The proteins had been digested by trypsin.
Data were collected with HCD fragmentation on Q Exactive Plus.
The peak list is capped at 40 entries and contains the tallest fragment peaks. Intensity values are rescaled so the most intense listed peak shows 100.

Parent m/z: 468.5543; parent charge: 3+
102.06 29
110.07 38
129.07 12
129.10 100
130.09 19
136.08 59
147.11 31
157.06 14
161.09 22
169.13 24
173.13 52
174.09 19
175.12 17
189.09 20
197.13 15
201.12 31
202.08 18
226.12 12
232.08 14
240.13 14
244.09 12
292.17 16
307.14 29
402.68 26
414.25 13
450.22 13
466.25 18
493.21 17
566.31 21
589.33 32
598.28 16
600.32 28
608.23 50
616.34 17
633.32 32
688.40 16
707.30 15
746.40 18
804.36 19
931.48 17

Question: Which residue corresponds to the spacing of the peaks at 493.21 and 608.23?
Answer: The spacing comes out at 115.02. That corresponds to aspartate (D), residue mass 115.03.

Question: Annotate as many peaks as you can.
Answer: {"102.06": "imm(E)", "129.10": "y1-H2O", "130.09": "y1-NH3", "147.11": "y1", "240.13": "b2-NH3", "307.14": "y2", "402.68": "y7++", "493.21": "y4", "608.23": "y5", "707.30": "y6", "804.36": "y7"}

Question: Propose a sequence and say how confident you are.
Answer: QKDEVPVDGEC[Carbamidomethyl]K, secure, 99%